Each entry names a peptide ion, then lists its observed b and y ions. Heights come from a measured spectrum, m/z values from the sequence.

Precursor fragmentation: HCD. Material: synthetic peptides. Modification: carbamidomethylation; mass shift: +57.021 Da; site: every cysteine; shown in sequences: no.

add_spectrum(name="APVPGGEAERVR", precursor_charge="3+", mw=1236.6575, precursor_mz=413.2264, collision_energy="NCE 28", MZ=[583.817, 535.291, 485.757, 437.230, 268.166, 175.119, 169.097], h=[3, 13, 100, 4, 3, 2, 14], assignment=["y11++", "y10++", "y9++", "y8++", "b3", "y1", "b2"])

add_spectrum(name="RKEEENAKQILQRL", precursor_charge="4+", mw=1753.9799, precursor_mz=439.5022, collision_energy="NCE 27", MZ=[985.506, 857.411, 786.374, 770.488, 672.331, 671.378, 670.370, 642.430, 613.828, 606.857, 557.286, 543.289, 542.335, 541.969, 529.346, 493.257, 485.314, 449.795, 447.249, 429.209, 416.262, 414.246, 409.554, 393.691, 385.748, 371.860, 336.669, 329.174, 321.719, 288.203, 285.203, 272.148, 265.176, 207.627, 143.105, 132.102], h=[3, 12, 4, 11, 4, 2, 3, 49, 21, 7, 42, 6, 14, 3, 100, 53, 5, 3, 6, 14, 100, 5, 22, 5, 2, 23, 6, 2, 4, 7, 4, 3, 7, 3, 1, 28], assignment=["b8", "b7", "b6", "y6", "b5", "y11++", "b11++", "y5", "b10++", "y10++", "b9++", "b4", "y9++", "b13+++", "y4", "b8++", "y8++", "y7++", "b11+++", "b7++", "y3", "b3", "b10+++", "b6++", "y6++", "b9+++", "b5++", "b8+++", "y5++", "y2", "b2", "b4++", "y4++", "b3++", "b2++", "y1"])

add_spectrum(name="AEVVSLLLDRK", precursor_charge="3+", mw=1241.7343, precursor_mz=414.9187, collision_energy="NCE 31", MZ=[943.594, 844.525, 757.493, 644.409, 586.356, 531.325, 521.835, 486.256, 472.300, 422.766, 418.241, 379.250, 322.708, 303.214, 300.155, 266.166, 201.087, 152.111, 147.113], h=[14, 100, 25, 74, 4, 86, 22, 3, 39, 53, 32, 17, 14, 38, 11, 3, 93, 4, 3], assignment=["y8", "y7", "y6", "y5", "y10++", "y4", "y9++", "b5", "y8++", "y7++", "y3", "y6++", "y5++", "y2", "b3", "y4++", "b2", "y2++", "y1"])

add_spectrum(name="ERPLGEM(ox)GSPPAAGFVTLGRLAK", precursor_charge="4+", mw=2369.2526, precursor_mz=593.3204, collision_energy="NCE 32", MZ=[1300.774, 1203.721, 1132.684, 1061.647, 1004.625, 973.441, 886.409, 857.557, 829.387, 771.444, 758.488, 742.933, 699.417, 682.352, 657.441, 650.890, 602.364, 566.846, 553.309, 544.357, 531.327, 496.288, 487.224, 466.614, 443.708, 434.263, 415.197, 383.204, 379.748, 341.680, 286.151, 147.113], h=[3, 2, 3, 3, 1, 6, 4, 3, 4, 6, 11, 2, 100, 20, 4, 26, 3, 2, 5, 5, 1, 6, 4, 17, 4, 3, 6, 1, 2, 1, 6, 3], assignment=["y13", "y12", "y11", "y10", "y9", "b9", "b8", "y8", "b7", "y16++", "y7", "y15++", "y14++", "b6", "y6", "y13++", "y12++", "y11++", "b5", "y5", "y10++", "b4", "b9++", "y14+++", "b8++", "y13+++", "b7++", "b3", "y7++", "b6++", "b2", "y1"])